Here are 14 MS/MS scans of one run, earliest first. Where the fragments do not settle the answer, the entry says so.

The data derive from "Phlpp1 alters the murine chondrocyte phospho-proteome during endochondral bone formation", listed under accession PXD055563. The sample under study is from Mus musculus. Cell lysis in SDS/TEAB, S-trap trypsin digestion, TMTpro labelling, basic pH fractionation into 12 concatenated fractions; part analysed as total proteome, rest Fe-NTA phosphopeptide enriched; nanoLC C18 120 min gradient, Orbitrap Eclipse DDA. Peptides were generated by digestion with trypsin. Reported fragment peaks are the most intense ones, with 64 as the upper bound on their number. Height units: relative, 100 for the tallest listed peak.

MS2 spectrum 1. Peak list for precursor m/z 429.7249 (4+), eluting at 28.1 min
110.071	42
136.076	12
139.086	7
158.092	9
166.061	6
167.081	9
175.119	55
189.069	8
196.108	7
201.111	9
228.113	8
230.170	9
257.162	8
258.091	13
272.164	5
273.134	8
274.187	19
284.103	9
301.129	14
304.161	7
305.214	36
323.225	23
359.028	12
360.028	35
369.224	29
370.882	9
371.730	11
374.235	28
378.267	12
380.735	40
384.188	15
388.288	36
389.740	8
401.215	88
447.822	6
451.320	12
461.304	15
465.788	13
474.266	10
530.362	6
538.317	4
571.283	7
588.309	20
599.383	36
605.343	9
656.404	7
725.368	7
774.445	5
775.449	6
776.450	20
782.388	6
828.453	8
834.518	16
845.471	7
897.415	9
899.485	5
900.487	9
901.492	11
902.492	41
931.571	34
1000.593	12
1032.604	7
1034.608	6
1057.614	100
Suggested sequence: unidentified

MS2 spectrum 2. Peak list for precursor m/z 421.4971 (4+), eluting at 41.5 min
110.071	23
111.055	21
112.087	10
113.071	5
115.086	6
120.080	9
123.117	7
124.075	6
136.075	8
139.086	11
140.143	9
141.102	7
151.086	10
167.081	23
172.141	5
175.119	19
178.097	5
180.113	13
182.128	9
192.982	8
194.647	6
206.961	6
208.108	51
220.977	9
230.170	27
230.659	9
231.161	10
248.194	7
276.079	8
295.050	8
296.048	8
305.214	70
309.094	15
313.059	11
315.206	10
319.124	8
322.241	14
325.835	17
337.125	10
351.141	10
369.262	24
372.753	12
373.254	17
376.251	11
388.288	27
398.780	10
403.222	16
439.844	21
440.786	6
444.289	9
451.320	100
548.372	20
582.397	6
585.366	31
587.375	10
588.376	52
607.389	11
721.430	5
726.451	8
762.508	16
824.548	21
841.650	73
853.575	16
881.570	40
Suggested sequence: (tmtpro)-K(tmtpro)SGSS(ph)PK(tmtpro) (75%); else (tmtpro)-K(tmtpro)SGS(ph)SPK(tmtpro) (20%)
The peaks do not settle the modification site.
Matched peaks, assuming the first:
mz,ion
451.320,y1
548.372,y2
369.262,b1 2+
824.548,b2
881.570,b3
853.575,a3
305.214,whole tag

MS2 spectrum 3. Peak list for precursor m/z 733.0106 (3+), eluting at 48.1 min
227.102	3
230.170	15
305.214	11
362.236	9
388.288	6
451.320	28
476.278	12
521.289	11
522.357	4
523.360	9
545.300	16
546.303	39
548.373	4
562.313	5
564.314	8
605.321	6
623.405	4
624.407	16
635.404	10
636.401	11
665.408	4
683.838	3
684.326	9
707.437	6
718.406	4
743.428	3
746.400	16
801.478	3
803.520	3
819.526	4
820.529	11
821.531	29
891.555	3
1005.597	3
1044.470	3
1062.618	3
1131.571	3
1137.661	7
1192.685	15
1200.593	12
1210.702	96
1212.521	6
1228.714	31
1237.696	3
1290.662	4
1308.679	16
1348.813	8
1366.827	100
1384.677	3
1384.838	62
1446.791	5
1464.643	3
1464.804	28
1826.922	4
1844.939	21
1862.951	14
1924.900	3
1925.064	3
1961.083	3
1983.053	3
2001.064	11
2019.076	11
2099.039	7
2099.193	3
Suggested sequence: (tmtpro)-GNEPGSERS(ph)PS(ph)PSK(tmtpro) (80%); else (tmtpro)-GNEPGSERS(ph)PSPS(ph)K(tmtpro) (5%)
The peaks do not settle the modification site.
Matched peaks, assuming the first:
mz,ion
451.320,y1
635.404,y3
362.236,b1
476.278,b2
605.321,b3
1131.571,b8
801.478,y5-H3PO4
1200.593,b9-H3PO4
1464.643,b11-H3PO4
305.214,whole tag

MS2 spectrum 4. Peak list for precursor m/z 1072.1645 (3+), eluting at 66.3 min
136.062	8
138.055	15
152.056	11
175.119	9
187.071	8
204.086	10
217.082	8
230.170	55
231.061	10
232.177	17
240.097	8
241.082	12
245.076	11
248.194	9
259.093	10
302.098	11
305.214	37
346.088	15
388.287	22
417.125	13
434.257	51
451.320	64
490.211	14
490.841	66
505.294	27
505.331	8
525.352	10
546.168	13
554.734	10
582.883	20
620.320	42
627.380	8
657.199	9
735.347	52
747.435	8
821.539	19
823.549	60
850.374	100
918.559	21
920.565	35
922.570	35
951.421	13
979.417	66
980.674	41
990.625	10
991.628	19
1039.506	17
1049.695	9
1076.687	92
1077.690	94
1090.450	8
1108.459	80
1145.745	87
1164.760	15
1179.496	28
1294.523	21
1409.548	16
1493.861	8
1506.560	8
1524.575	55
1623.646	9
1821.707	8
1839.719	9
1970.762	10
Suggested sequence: (tmtpro)-EADDDEEADDDVS(ph)EMPSPK(tmtpro)K(tmtpro) (75%); else (tmtpro)-EADDDEEADDDVSEMPS(ph)PK(tmtpro)K(tmtpro) (25%)
The peaks do not settle the modification site.
Matched peaks, assuming the first:
mz,ion
451.320,y1
980.674,y3
490.841,y3 2+
1164.760,y5
582.883,y5 2+
434.257,b1
505.294,b2
620.320,b3
735.347,b4
850.374,b5
979.417,b6
1108.459,b7
1179.496,b8
1294.523,b9
1409.548,b10
1524.575,b11
1623.646,b12
1049.695,y4-H2O
525.352,y4-H2O 2+
1493.861,y8-H3PO4
747.435,y8-H3PO4 2+
1090.450,b7-H2O
1506.560,b11-H2O
1821.707,b14-H3PO4
951.421,a6
1039.506,precursor-H3PO4 3+
187.071,AD internal
217.082,DE-CO internal
231.061,DD internal
241.082,EE-H2O internal
245.076,DE internal
259.093,EE internal
302.098,ADD internal
346.088,DDD internal
417.125,ADDD internal
305.214,whole tag

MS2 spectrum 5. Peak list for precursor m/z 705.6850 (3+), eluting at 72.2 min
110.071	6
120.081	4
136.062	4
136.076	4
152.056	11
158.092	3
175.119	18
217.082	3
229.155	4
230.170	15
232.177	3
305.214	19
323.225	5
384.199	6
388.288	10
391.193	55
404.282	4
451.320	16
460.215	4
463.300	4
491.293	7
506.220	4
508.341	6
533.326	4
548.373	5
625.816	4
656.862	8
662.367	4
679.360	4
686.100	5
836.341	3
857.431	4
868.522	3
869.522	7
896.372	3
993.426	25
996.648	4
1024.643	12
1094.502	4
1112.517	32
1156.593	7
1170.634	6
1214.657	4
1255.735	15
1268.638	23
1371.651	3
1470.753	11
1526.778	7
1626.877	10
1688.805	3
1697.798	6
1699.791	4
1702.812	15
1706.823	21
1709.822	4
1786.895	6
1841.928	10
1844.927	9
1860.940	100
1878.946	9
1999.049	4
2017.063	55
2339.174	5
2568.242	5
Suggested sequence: (tmtpro)-WTK(tmtpro)PSS(ph)FSDSER (40%); else (tmtpro)-WTK(tmtpro)PSSFS(ph)DSER (30%); else (tmtpro)-WTK(tmtpro)PS(ph)SFSDSER (25%)
The peaks do not settle the modification site.
Matched peaks, assuming the first:
mz,ion
175.119,y1
391.193,y3
506.220,y4
491.293,b1
1024.643,b3
158.092,y1-NH3
896.372,y8-H3PO4
993.426,y9-H3PO4
1526.778,y11-H3PO4
679.360,b6-H2O 2+
1626.877,b9-H3PO4
463.300,a1
996.648,a3
120.081,imm(F)
305.214,whole tag

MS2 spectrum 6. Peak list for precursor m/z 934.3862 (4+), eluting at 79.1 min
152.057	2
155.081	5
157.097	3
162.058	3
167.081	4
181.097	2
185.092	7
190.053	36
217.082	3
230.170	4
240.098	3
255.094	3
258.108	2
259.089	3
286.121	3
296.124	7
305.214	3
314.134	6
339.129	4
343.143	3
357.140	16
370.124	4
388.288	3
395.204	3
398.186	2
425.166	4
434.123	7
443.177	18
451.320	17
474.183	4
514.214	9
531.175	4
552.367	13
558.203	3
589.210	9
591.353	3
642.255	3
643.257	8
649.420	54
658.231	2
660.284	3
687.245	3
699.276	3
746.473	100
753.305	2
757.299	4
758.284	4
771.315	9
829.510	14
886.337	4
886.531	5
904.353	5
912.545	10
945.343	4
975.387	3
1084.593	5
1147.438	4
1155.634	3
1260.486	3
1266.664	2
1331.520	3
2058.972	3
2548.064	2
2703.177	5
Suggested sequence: (ac)-M(ox)EDPSEEAEQPSGDPGMGMDSVEAGDTT(ph)PPTK(tmtpro) (80%)
Matched peaks:
mz,ion
451.320,y1
552.367,y2
649.420,y3
746.473,y4
190.053,b1
434.123,b3
531.175,b4
829.510,y5-H3PO4
370.124,b3-CH4SO
162.058,a1
155.081,PG internal
157.097,PS-CO internal
167.081,PS-H2O internal
185.092,PS internal
217.082,SE internal
240.098,EQ-H2O internal
258.108,EQ internal
286.121,PGM internal
296.124,PSE-H2O internal
314.134,PSE internal
343.143,PGMG internal
357.140,PSGD internal
443.177,PSEE internal
474.183,PGMGM internal
514.214,PSEEA internal
589.210,PGMGMD internal
643.257,PSEEAE internal
305.214,whole tag

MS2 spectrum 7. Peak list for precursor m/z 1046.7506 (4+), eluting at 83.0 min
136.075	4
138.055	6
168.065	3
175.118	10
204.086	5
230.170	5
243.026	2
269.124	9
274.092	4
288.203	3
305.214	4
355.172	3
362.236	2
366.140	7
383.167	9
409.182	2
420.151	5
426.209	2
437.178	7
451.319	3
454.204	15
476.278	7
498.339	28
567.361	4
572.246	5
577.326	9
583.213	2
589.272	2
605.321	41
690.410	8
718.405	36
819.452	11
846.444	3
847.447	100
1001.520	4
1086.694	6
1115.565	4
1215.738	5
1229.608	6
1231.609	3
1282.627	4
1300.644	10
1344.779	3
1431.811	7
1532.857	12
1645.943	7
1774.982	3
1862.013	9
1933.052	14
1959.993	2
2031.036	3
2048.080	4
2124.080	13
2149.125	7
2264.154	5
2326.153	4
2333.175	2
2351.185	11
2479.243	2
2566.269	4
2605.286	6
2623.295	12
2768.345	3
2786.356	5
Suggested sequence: (tmtpro)-GNEIEPGNNAYGSQSDTDASELTSEESK(tmtpro)S(ph)PLIR (95%)
Mods: a TMTpro tag on the N-terminus, a TMTpro tag on K28 and phosphorylation on S29 | Formula: C159[13C]14H278N43[15N]4O70P | Calculated monoisotopic mass: 4182.9727 Da | Matched intensity: 82%
Matched peaks:
mz,ion
175.118,y1
288.203,y2
498.339,y4
1959.993,y14
2031.036,y15
362.236,b1
476.278,b2
605.321,b3
718.405,b4
847.447,b5
1001.520,b7
1115.565,b8
1229.608,b9
1300.644,b10
567.361,y5-H3PO4
1086.694,y7-H3PO4
1215.738,y8-H3PO4
1344.779,y9-H3PO4
1431.811,y10-H3PO4
1532.857,y11-H3PO4
1645.943,y12-H3PO4
1774.982,y13-H3PO4
1862.013,y14-H3PO4
1933.052,y15-H3PO4
2048.080,y16-H3PO4
2149.125,y17-H3PO4
2264.154,y18-H3PO4
2351.185,y19-H3PO4
2479.243,y20-H3PO4
2566.269,y21-H3PO4
2623.295,y22-H3PO4
2786.356,y23-H3PO4
1282.627,b10-H2O
577.326,a3
690.410,a4
819.452,a5
269.124,PGN internal
383.167,PGNN internal
454.204,PGNNA internal
136.075,imm(Y)
305.214,whole tag

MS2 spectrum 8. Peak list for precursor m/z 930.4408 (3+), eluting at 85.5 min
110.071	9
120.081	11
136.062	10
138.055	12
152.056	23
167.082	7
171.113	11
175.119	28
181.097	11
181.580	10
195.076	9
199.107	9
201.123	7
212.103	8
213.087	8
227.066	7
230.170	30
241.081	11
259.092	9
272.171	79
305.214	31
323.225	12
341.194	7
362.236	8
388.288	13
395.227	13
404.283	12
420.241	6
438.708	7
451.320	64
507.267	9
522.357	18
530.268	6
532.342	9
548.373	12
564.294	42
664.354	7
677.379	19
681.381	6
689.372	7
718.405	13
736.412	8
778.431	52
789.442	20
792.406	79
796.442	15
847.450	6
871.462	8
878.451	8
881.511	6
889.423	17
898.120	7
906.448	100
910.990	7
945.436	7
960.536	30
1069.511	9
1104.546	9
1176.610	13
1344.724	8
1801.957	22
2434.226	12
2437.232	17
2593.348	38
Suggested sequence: (tmtpro)-GSDIDNPTLTVTDIS(ph)PPSRS(ph)PR (90%)
Mods: a TMTpro tag on the N-terminus, phosphorylation on S15 and phosphorylation on S20 | Formula: C105[13C]7H188N30[15N]2O46P2 | Calculated monoisotopic mass: 2788.3006 Da | Matched intensity: 48%
Matched peaks:
mz,ion
175.119,y1
272.171,y2
438.708,y7 2+
362.236,b1
564.294,b3
677.379,b4
792.406,b5
906.448,b6
1104.546,b8
341.194,y3-H3PO4
681.381,y6-H3PO4
778.431,y7-H3PO4
945.436,y8-H3PO4
889.423,b6-NH3
878.451,a6
171.113,PT-CO internal
181.097,PT-H2O internal
199.107,PT internal
201.123,TV internal
212.103,NP internal
305.214,whole tag

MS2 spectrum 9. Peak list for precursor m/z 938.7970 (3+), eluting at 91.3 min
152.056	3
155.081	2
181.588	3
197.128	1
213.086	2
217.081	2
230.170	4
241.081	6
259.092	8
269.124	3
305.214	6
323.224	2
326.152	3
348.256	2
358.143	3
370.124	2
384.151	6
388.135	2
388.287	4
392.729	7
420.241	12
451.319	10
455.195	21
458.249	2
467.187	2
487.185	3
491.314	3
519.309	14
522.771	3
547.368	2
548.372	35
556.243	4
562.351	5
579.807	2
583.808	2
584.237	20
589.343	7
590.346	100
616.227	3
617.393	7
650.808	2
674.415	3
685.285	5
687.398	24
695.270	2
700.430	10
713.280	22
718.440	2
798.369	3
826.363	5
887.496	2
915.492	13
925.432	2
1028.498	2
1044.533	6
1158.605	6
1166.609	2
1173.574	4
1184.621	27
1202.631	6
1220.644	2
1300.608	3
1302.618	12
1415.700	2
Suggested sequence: (tmtpro)-DVAPPMEEEIVPGNDTTS(ph)PK(tmtpro) (95%)
Mods: a TMTpro tag on the N-terminus, phosphorylation on S18 and a TMTpro tag on K20 | Formula: C106[13C]14H195N24[15N]4O44PS | Calculated monoisotopic mass: 2813.3691 Da | Matched intensity: 76%
Matched peaks:
mz,ion
451.319,y1
548.372,y2
1300.608,y9
650.808,y9 2+
420.241,b1
519.309,b2
590.346,b3
687.398,b4
915.492,b6
1044.533,b7
1173.574,b8
1302.618,b9
1415.700,b10
617.393,y3-H3PO4
718.440,y4-H3PO4
1202.631,y9-H3PO4
491.314,a2
562.351,a3
887.496,a6
155.081,PG internal
197.128,VP internal
217.081,DT internal
241.081,EE-H2O internal
259.092,EE internal
269.124,PGN internal
326.152,PPM internal
358.143,PME internal
370.124,EEE-H2O internal
384.151,PGND internal
388.135,EEE internal
455.195,PPME internal
487.185,PMEE internal
584.237,PPMEE internal
616.227,PMEEE internal
713.280,PPMEEE internal
305.214,whole tag

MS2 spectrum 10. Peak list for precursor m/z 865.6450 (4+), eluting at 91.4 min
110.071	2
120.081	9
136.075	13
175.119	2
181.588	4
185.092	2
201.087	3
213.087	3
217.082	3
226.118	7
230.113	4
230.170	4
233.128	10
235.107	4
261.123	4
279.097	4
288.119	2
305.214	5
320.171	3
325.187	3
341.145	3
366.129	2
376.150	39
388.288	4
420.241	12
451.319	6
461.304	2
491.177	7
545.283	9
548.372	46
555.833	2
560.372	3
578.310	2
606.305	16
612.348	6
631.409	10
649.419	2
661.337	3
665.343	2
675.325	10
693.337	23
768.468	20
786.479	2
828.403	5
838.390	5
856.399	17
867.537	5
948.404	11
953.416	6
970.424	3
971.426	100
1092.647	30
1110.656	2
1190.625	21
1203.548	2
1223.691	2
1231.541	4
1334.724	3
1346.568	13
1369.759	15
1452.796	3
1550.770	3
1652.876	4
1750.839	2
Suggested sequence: (tmtpro)-DGESYDPYDFSEAETQMPQVHT(ph)PK(tmtpro) (99%)
Mods: a TMTpro tag on the N-terminus, phosphorylation on T22 and a TMTpro tag on K24 | Formula: C136[13C]14H222N31[15N]4O54PS | Calculated monoisotopic mass: 3458.5511 Da | Matched intensity: 88%
Matched peaks:
mz,ion
451.319,y1
548.372,y2
1190.625,y7
661.337,y8 2+
1550.770,y10
1750.839,y12
420.241,b1
606.305,b3
693.337,b4
856.399,b5
971.426,b6
1231.541,b8
1346.568,b9
631.409,y3-H3PO4
768.468,y4-H3PO4
867.537,y5-H3PO4
1092.647,y7-H3PO4
1223.691,y8-H3PO4
612.348,y8-H3PO4 2+
1452.796,y10-H3PO4
1652.876,y12-H3PO4
675.325,b4-H2O
838.390,b5-H2O
953.416,b6-H2O
578.310,a3
665.343,a4
828.403,a5
1203.548,a8
185.092,DP-CO internal
201.087,EA internal
213.087,DP internal
217.082,ES internal
226.118,PQ internal
230.113,TQ internal
233.128,PY-CO internal
235.107,FS internal
261.123,PY internal
279.097,YD internal
288.119,SEA internal
325.187,PQV internal
366.129,SYD internal
376.150,YDP internal
491.177,DPYD internal
110.071,imm(H)
120.081,imm(F)
136.075,imm(Y)
305.214,whole tag

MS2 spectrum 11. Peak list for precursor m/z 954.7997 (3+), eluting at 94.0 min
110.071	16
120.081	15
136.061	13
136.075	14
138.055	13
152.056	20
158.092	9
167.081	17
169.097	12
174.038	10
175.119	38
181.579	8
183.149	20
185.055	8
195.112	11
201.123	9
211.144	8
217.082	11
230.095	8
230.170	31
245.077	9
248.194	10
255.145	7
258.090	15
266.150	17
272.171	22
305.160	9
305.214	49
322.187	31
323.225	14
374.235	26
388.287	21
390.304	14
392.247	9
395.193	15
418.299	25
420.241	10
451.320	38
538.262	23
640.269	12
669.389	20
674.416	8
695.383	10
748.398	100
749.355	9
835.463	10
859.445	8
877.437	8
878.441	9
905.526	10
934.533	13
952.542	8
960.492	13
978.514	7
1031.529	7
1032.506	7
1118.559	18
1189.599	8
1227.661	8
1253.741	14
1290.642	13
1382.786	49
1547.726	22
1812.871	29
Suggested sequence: (tmtpro)-SPPT(ph)PSVPPAPC(cam)TASATC(cam)SLLNPR (65%); else (tmtpro)-S(ph)PPTPSVPPAPC(cam)TASATC(cam)SLLNPR (30%)
The peaks do not settle the modification site.
Matched peaks, assuming the first:
mz,ion
175.119,y1
272.171,y2
859.445,y7
960.492,y8
1031.529,y9
1118.559,y10
1189.599,y11
1290.642,y12
1547.726,y14
1812.871,y17
392.247,b1
158.092,y1-NH3
255.145,y2-NH3
669.389,b4-H3PO4
749.355,b4-H2O
952.542,b7-H3PO4
1032.506,b7-H2O
266.150,PPA internal
305.214,whole tag

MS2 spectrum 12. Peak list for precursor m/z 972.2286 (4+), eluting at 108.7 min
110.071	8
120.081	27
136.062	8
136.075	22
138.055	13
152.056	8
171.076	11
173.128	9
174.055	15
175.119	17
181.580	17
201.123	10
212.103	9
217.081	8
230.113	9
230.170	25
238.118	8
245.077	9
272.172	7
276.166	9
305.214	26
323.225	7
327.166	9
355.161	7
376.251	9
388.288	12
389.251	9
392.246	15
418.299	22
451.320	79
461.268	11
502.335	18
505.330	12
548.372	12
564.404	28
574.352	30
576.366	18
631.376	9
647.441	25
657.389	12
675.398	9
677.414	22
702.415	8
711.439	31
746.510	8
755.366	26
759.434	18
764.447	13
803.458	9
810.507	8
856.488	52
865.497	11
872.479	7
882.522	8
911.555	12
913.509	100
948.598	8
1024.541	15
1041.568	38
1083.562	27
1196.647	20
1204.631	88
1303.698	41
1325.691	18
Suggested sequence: (tmtpro)-SS(ph)LTQSNTSLGSDSTLSSTSGSLVYQGPGAELLTR (95%)
Mods: a TMTpro tag on the N-terminus and phosphorylation on S2 | Formula: C153[13C]7H267N42[15N]2O65P | Calculated monoisotopic mass: 3884.8853 Da | Matched intensity: 50%
Matched peaks:
mz,ion
175.119,y1
276.166,y2
389.251,y3
502.335,y4
631.376,y5
702.415,y6
759.434,y7
856.488,y8
913.509,y9
1041.568,y10
1204.631,y11
1303.698,y12
392.246,b1
1024.541,y10-NH3
461.268,b2-H3PO4
574.352,b3-H3PO4
675.398,b4-H3PO4
755.366,b4-H2O
803.458,b5-H3PO4
173.128,SL-CO internal
201.123,SL internal
212.103,GPG internal
230.113,TQ internal
355.161,PGAE internal
136.075,imm(Y)
305.214,whole tag

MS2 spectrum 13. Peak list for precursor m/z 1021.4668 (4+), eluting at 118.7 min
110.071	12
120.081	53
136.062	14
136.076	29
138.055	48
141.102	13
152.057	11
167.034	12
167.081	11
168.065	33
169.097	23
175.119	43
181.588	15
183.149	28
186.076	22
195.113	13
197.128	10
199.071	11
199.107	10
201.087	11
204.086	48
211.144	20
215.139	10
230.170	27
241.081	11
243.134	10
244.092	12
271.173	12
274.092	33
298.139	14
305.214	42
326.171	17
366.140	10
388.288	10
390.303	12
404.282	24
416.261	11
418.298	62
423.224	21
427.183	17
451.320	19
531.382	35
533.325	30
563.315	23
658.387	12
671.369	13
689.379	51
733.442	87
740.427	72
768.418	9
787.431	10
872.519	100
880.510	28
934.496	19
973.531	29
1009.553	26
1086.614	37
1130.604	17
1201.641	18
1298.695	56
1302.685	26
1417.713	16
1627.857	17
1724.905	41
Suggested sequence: (tmtpro)-LISDFEDTDGEGGAY(ph)TDNELEEPAEEPLVSSITR (55%); else (tmtpro)-LISDFEDT(ph)DGEGGAYTDNELEEPAEEPLVSSITR (30%); else (tmtpro)-LISDFEDTDGEGGAYT(ph)DNELEEPAEEPLVSSITR (5%)
The peaks do not settle the modification site.
Matched peaks, assuming the first:
mz,ion
175.119,y1
563.315,y5
872.519,y8
1130.604,y10
1201.641,y11
1298.695,y12
418.298,b1
531.382,b2
733.442,b4
880.510,b5
1009.553,b6
390.303,a1
244.092,GEG internal
298.139,EPA internal
427.183,EEPA internal
120.081,imm(F)
136.076,imm(Y)
305.214,whole tag

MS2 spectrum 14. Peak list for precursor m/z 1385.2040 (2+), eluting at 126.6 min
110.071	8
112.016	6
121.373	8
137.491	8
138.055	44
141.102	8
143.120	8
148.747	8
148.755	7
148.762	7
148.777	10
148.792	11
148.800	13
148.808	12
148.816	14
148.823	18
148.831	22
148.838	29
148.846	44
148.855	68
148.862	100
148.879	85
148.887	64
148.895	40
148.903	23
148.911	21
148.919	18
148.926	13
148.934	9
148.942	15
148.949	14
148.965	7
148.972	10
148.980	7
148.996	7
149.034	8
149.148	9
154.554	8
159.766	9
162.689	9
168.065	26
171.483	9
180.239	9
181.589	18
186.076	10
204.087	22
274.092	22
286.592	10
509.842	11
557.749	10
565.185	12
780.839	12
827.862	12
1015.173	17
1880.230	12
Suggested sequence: not identified